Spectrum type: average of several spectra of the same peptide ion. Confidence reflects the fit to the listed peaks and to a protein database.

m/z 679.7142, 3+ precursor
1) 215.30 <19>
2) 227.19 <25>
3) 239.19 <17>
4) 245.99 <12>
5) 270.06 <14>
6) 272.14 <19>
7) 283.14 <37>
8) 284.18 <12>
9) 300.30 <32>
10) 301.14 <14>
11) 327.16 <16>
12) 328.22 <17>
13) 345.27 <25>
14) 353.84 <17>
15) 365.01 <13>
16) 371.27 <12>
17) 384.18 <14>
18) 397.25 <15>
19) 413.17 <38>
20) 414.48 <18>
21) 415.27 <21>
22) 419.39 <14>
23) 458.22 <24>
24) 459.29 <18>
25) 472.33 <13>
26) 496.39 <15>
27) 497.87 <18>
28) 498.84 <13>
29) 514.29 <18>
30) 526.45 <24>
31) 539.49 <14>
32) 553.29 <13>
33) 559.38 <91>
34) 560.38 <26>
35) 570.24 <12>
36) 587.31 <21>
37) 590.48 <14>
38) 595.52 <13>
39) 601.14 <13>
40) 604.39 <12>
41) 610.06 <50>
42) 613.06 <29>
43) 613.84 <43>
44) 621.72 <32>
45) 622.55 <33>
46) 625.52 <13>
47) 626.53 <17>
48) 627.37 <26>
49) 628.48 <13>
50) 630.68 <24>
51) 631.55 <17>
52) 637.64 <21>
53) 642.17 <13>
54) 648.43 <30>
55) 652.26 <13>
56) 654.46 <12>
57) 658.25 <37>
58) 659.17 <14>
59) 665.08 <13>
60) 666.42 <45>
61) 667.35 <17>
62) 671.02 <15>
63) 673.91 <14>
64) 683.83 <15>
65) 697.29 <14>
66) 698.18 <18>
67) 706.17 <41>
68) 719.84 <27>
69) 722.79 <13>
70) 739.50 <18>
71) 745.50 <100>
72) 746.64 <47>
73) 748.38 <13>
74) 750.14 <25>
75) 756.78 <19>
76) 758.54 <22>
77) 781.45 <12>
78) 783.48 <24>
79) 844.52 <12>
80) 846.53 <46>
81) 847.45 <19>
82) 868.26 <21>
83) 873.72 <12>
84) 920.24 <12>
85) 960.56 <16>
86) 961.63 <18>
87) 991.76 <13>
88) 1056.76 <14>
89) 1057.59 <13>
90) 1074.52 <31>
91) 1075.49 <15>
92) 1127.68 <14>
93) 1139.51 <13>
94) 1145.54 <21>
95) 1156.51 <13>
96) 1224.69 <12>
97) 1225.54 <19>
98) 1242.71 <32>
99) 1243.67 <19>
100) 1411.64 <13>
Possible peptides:
#1 LIWLTPAPANNTWTIAVR | 0.99
Mods: none | Calculated monoisotopic mass: 2036.1207 Da | Backbone bonds with an ion: 13 of 17 | Order taken from the database: P6-A7, A16-R18
Fragment assignments:
| m/z | ion |
|---|---|
| 745.50 | y6 |
| 559.38 | y5 |
| 746.64 | y6 isotope |
| 846.53 | y7 |
| 706.17 | y13++ |
| 413.17 | b3 |
| 621.72 | y11++ |
| 1242.71 | y11 |
| 1074.52 | y9 |
| 627.37 | b5 |
| 560.38 | y5 isotope |
| 227.19 | b2 |
| 345.27 | y3 |
| 458.22 | y4 |
| 526.45 | b4 |
| 1145.54 | y10 |
| 847.45 | y7 isotope |
| 1243.67 | y11 isotope |
| 328.22 | y3-NH3 |
| 960.56 | y8 |
| 1075.49 | y9 isotope |
| 673.91 | p-H2O+++ |
| 539.49 | b10++ |
| 628.48 | b5 isotope |

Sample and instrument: Sample species: Escherichia coli. Fragmented by HCD. Fragment m/z values are accurate only to about 0.5.